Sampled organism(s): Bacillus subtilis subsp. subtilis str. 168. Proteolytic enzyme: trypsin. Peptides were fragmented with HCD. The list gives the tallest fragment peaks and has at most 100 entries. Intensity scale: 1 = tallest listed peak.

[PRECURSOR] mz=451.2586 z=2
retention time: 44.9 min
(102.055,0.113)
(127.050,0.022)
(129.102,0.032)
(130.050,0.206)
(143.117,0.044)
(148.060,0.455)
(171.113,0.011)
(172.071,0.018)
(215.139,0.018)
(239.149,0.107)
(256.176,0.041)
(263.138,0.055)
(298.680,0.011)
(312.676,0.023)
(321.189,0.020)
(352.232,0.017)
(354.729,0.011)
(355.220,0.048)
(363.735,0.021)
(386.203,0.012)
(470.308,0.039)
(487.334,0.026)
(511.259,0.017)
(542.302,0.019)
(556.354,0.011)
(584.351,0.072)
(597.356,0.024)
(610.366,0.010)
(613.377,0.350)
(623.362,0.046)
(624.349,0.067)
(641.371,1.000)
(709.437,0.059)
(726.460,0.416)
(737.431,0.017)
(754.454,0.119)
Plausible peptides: {"VRLTNGIE": "confident"}
PTMs: none
Calculated mass: 900.5029 Da
Mass error: -0.3 ppm
Cleavages seen: 5 of 7
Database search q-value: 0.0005
Source protein: Small ribosomal subunit protein uS12 (rpsL, P21472)
Protein positions: 68-75
Cleavage: one end was not made by the enzyme
Residues the ladder does not order: V1-R2, L3-T4
Fragment assignments:
102.055,Imm-E
130.050,y1-H2O
143.117,internal GI-CO
148.060,y1
171.113,internal GI
172.071,internal NG
215.139,internal LT
239.149,b2-NH3
256.176,b2
312.676,b6-NH3++
321.189,b6++
352.232,b3-NH3
386.203,internal LTNG
470.308,b4
556.354,a5
584.351,b5
613.377,a6
623.362,b6-H2O
624.349,b6-NH3
641.371,b6
726.460,a7
737.431,b7-NH3
754.454,b7